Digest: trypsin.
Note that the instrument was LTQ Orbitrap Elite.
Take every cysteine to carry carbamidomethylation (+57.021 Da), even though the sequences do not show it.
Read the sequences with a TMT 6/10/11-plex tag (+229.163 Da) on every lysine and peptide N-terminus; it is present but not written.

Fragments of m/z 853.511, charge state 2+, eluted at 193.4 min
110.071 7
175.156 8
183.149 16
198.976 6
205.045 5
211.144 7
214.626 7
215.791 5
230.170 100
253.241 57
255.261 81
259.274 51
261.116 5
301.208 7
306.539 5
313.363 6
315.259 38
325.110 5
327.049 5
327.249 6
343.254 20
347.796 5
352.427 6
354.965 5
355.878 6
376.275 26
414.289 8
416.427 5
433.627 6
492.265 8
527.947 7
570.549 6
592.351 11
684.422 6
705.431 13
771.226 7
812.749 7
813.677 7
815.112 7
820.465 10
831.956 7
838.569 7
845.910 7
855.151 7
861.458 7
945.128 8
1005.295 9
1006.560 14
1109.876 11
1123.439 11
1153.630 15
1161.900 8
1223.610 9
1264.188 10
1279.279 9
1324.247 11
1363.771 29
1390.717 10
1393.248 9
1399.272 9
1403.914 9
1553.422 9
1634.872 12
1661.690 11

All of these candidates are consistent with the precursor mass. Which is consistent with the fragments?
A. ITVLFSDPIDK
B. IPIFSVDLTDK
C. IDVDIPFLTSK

Selected: B, IPIFSVDLTDK. Matched b and y ions stand at 3 for A, 8 for B and 3 for C.

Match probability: 99%
Peak labels: 230.170 = tag ion, 315.259 = a1, 343.254 = b1, 376.275 = y1, 592.351 = y3, 705.431 = y4, 820.465 = y5, 1006.560 = y7, 1153.630 = y8, 1363.771 = y10